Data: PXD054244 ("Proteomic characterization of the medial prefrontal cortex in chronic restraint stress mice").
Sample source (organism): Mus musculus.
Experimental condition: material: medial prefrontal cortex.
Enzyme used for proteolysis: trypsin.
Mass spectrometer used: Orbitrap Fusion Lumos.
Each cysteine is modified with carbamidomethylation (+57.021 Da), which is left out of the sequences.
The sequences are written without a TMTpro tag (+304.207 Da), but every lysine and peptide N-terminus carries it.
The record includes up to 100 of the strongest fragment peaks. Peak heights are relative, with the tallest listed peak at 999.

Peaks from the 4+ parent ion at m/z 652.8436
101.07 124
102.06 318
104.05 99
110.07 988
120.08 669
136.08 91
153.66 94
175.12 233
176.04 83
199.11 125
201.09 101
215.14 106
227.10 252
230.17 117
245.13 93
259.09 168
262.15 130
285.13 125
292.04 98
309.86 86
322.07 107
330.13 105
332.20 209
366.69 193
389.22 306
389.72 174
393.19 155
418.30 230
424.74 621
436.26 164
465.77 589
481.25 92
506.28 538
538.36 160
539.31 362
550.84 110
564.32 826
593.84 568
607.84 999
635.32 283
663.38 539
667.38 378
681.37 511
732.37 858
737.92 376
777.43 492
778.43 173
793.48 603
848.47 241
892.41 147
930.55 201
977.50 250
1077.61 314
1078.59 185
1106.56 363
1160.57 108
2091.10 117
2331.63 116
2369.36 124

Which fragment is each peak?
y1 175.12 | y2 262.15 | y3 393.19 | y4 506.28 | y5 635.32 | y6 732.37 | y6 2+ 366.69 | y7 892.41 | b1 418.30 | b4 793.48 | b5 2+ 465.77 | b6 1077.61 | b6 2+ 539.31 | b7 2+ 607.84 | b8 2+ 681.37 | b9 2+ 737.92 | y2-NH3 245.13 | int(PE-CO) 199.11 | int(PE) 227.10 | int(HF) 285.13 | E immonium 102.06 | M immonium 104.05 | H immonium 110.07 | F immonium 120.08

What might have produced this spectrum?
IIFDHFHFLLECPELMSR
Confidence: 99%

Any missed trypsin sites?
Count: 0.

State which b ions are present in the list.
b1, b4, b5, b6, b7, b8 and b9.

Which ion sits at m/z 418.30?
That's b1 at m/z 418.30, in other words the first residue (I), charge 1+.

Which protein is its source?
E3 ubiquitin-protein ligase HACE1 (Hace1, Q3U0D9), residues 497 to 514.